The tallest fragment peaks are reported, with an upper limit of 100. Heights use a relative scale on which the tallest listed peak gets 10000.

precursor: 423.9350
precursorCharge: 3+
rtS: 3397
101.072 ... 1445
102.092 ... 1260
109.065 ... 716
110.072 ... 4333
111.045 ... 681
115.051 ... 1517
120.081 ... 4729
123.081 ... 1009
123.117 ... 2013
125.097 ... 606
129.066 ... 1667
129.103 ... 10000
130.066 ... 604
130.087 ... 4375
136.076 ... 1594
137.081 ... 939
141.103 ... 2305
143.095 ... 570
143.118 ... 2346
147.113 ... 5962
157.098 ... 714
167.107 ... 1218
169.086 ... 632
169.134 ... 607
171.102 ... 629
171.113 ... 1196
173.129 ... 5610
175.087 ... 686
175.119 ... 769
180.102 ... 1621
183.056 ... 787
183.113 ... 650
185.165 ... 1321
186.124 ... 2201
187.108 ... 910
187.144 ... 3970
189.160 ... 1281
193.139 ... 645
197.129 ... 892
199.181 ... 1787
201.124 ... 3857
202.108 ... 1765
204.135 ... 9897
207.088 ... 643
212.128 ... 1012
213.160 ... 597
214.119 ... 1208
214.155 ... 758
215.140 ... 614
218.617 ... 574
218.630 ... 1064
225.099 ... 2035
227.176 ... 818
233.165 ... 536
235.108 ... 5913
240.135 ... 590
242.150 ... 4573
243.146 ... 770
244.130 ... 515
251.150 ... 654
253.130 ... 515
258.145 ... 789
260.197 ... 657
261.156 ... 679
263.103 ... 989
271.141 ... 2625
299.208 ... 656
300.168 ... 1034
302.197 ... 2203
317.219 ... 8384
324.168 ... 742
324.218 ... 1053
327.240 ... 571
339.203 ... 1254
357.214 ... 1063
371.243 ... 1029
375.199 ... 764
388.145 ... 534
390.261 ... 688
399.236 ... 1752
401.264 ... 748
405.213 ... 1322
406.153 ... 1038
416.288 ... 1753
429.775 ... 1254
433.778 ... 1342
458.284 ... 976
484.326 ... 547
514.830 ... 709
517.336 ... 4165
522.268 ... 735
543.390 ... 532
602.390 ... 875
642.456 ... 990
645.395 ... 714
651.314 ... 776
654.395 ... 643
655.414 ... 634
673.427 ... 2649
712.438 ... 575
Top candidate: AGIIK[GG]GVTVIGK
Assignment confidence: 0.99
Runners-up: nothing close
Modifications: a diglycine remnant of ubiquitin on K5
Monoisotopic mass: 1268.7816 Da
Error: +1.2 ppm
Species: Homo sapiens
Precursor neutral mass: 1268.783 Da
Identified fragments: a2 101.072 | b2 129.066 | y1-H2O 129.103 | y1-NH3 130.087 | y1 147.113 | y2-H2O 186.124 | y2-NH3 187.108 | y2 204.135 | a3 214.155 | int(GVT-H2O) 240.135 | b3 242.150 | int(GVT) 258.145 | y3-H2O 299.208 | y3 317.219 | int(GVTV) 357.214 | int(K[GG]GV) 399.236 | y4 416.288 | y8^2 458.284 | y9^2 514.830 | y5 517.336 | b6 654.395 | y7-H2O 655.414 | y7 673.427

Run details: Derived from Homo sapiens. Sample details: strain: U2OS; material: cells; treatment: MG132 (proteasome inhibitor); dose: 10 µM; time: 4 h; medium: DMEM with 10% fetal bovine serum; extract: diGly (K-ε-GG) antibody enrichment; fraction: pool P2. Digest: trypsin. Setup: Q Exactive, HCD.